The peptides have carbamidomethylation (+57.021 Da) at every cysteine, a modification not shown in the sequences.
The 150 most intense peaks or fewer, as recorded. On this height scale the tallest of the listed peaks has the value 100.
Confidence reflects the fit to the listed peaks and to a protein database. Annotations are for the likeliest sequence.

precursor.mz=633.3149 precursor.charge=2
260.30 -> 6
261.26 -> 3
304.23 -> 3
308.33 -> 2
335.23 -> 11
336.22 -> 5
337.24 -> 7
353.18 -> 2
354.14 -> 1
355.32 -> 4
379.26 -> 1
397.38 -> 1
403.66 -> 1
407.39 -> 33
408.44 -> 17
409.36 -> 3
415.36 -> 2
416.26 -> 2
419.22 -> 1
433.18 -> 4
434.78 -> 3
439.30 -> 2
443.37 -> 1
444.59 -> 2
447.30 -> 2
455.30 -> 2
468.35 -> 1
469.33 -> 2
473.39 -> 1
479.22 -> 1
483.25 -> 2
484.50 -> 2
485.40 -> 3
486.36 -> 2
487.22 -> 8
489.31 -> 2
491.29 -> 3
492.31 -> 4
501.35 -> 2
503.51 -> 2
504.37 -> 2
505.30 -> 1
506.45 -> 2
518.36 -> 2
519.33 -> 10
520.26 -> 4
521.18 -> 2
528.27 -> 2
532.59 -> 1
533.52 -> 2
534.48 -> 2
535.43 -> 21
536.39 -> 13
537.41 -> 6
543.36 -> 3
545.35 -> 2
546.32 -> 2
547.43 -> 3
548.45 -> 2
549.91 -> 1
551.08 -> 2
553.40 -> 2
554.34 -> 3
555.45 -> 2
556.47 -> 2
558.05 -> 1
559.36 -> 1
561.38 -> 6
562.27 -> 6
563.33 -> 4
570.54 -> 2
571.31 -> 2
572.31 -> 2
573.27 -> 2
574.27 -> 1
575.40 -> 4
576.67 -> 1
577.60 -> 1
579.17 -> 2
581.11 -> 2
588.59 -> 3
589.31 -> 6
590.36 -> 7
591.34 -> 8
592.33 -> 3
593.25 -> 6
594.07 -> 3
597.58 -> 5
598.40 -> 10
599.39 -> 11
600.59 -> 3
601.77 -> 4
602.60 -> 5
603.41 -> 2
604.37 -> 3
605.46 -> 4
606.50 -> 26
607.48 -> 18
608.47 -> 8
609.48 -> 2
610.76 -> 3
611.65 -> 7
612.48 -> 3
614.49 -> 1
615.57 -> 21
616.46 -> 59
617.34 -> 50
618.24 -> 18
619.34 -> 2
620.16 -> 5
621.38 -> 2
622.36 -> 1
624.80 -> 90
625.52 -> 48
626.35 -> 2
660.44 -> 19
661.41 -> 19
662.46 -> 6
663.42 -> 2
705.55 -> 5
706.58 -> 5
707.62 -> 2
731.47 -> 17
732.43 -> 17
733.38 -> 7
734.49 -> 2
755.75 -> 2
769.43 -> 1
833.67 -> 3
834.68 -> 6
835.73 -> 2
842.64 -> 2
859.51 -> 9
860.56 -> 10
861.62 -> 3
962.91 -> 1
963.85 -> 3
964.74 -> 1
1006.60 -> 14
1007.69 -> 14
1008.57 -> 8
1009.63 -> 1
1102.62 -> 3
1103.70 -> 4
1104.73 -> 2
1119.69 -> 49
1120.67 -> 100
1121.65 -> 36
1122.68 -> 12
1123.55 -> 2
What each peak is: 260.30: y2 +LK; 407.39: y3 +F; 535.43: y4 +Q; 606.50: y5 +A; 705.55: y6 +V; 833.67: y7 +Q; 304.23: b2 +(+27.99)-QM(+15.99); 561.38: b4 +EQ; 660.44: b5 +V; 731.47: b6 +A; 859.51: b7 +Q; 1006.60: b8 +F; 1119.69: b9 +L; 415.36: b3-H2O; 543.36: b4-H2O; 1102.62: b9-NH3; 624.80: precursor-H2O++
Peptide: (+27.99)-QM(+15.99)EQVAQFLK
How sure: probable
Modifications: formylation on the N-terminus and oxidation on M2
Bonds covered: 8 of 9
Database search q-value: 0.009
Source protein: Transgelin (TAGLN, Q01995)
Position in protein: 90-99
Organism: Homo sapiens
Residues whose order the peaks leave open: Q1-M2

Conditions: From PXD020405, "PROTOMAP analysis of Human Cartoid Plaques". Species: Homo sapiens. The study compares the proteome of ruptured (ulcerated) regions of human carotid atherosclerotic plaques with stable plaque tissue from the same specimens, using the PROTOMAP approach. The sample: material: carotid atherosclerotic plaque tissue; clinical group: carotid atherosclerosis; method: SDS-PAGE in-gel tryptic digest, label-free LC-MS/MS; fraction: gel band 20. Enzyme: trypsin. Fragmentation | CID. Fragment m/z values are accurate only to about 0.5.